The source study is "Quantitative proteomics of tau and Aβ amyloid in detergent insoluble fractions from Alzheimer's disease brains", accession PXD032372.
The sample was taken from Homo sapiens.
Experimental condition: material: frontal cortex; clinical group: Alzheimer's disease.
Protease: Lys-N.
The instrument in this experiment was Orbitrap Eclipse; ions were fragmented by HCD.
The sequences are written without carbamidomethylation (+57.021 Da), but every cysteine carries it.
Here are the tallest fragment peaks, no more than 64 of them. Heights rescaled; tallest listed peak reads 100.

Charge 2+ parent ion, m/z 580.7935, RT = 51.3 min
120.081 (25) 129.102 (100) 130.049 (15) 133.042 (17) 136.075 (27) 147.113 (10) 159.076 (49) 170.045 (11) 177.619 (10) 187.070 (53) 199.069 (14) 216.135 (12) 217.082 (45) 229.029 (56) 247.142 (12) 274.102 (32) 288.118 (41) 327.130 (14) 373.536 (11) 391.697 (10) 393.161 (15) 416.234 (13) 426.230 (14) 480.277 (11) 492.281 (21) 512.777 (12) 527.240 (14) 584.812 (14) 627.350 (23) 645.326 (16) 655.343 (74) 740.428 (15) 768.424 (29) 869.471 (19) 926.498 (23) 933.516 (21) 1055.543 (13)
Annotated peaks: y4 393.16 | b2 216.14 | b4 492.28 | b5 655.34 | b6 768.42 | b7 869.47 | b8 926.50 | b9 1055.54 | y2-H2O 217.08 | y3-H2O 274.10 | b7-H2O(2+) 426.23 | a5 627.35 | a6 740.43 | internal TGE 288.12 | immonium Y 136.08
Interpretation: KSIYYITGES
Probability correct: 0.99
PTMs: none; Chemical formula: C53H81N11O18; Theoretical neutral mass: 1159.5761 Da; Error: -3.1 ppm; Intensity explained: 44%; Cleavages seen: 7 of 9; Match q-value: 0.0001; Neutral mass: 1159.572 Da; Order not shown by the fragments: K1-S2, I3-Y4